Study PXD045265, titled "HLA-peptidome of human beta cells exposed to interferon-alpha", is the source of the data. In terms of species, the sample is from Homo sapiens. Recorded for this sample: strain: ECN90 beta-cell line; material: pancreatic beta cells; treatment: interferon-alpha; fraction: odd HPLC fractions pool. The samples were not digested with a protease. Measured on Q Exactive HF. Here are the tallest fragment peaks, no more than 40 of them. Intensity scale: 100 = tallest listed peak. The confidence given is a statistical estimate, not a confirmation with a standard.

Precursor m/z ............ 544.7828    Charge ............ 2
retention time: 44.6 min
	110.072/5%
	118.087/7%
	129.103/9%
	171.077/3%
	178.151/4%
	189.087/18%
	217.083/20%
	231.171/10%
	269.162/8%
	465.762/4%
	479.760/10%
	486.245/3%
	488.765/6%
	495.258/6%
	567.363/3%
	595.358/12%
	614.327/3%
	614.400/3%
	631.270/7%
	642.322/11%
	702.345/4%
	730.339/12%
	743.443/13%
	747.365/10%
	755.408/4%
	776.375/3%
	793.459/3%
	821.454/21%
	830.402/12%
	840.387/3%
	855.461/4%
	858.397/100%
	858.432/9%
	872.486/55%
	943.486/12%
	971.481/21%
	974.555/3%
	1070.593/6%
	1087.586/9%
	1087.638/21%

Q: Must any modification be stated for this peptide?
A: None.

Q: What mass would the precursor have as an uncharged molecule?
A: With 1.00728 as the proton mass, (m/z − 1.00728) × 2 = 1087.551 Da.

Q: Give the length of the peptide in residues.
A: The peptide has 9 residues.

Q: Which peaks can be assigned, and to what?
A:
118.087,y_1 +V
231.171,y_2 +I
614.400,y_5 +RVQ
743.443,y_6 +E
872.486,y_7 +E
217.083,b_2 +SE
631.270,b_5 +EER
730.339,b_6 +V
858.397,b_7 +Q
971.481,b_8 +I
486.245,b_8^2+
855.461,y_7-17
840.387,b_7-18
189.087,a_2
702.345,a_6
830.402,a_7
943.486,a_8

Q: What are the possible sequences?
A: SEEERVQIV (confidence 0.99)